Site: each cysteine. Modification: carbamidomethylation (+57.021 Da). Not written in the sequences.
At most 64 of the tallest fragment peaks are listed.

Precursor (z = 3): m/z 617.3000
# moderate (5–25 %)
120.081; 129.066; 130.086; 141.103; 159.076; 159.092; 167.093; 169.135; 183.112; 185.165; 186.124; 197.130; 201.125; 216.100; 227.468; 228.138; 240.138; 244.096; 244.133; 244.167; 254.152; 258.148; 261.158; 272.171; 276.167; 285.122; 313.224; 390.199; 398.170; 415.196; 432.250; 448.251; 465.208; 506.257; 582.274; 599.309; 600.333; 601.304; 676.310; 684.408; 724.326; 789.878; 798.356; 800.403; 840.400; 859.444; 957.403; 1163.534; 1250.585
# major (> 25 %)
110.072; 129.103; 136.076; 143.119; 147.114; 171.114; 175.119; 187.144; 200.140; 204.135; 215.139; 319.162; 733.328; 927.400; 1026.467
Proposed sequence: GITINTSHVEYETETR
Probability: 0.99
Mods: none | Precursor error: -3.9 ppm | Share of listed intensity explained: 52% | Backbone bonds with an ion: 12 of 15 | Neutral mass: 1848.878 Da | Order not fixed by the main ion series: G1-I2, Y11-E12, T13-E14
Marked peaks:
imm H: 110.07
imm Y: 136.08
a2: 143.12
b2: 171.11
y1: 175.12
internal IT-CO: 187.14
internal IT-H2O: 197.13
internal IT: 215.14
internal NT: 216.10
a3: 244.17
b3-H2O: 254.15
y2: 276.17
y4: 506.26
y9++: 582.27
b11-H2O++: 599.31
b6: 600.33
y11++: 676.31
y12-H2O++: 724.33
y12++: 733.33
y13++: 789.88
y6: 798.36
y14++: 840.40
y7: 927.40
y8: 1026.47
y9: 1163.53
y10: 1250.59

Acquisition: Proteins were subjected to digestion with trypsin. The peptide ions were fragmented by HCD; the mass spectrometer was Q Exactive HF.